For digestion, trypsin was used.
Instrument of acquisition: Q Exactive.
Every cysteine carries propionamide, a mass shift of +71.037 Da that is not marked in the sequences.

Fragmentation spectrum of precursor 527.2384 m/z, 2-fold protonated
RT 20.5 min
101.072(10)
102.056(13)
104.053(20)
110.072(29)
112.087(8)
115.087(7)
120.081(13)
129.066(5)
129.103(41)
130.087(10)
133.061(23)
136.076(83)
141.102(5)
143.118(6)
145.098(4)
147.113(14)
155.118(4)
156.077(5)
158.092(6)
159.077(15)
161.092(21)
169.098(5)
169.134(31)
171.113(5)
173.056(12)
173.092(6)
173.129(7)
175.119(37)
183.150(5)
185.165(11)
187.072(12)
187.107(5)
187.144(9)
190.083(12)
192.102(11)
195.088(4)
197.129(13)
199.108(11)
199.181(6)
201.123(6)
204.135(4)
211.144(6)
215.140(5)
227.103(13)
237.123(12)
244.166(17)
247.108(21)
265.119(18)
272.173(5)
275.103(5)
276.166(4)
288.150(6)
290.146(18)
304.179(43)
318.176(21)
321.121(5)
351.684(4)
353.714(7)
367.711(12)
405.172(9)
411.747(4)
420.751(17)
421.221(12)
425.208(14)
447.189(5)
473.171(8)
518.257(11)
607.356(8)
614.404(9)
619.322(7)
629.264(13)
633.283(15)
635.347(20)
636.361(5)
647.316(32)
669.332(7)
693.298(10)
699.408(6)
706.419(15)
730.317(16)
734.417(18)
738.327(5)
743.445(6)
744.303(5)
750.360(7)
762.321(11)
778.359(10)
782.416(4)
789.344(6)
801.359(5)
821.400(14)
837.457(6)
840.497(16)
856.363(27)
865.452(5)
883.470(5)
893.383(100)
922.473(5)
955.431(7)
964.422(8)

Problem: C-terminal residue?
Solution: Alanine (A).

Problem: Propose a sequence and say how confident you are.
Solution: YTRPEMDAA
Estimated confidence: near certain
Competing matches: -

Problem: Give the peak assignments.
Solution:
102.056  imm(E)
104.053  imm(M)
112.087  imm(R-NH3)
136.076  imm(Y)
161.092  y2
237.123  a2
247.108  b2-H2O
265.119  b2
421.221  b3
473.171  internal-PEMD
619.322  a5
647.316  b5
750.360  a6
778.359  b6
893.383  b7
964.422  b8

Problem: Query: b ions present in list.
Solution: b2, b3, b5, b6, b7 and b8.

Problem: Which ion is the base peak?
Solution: For m/z 893.383, the assignment is b7: the first 7 residues (YTRPEMD), charge 1+.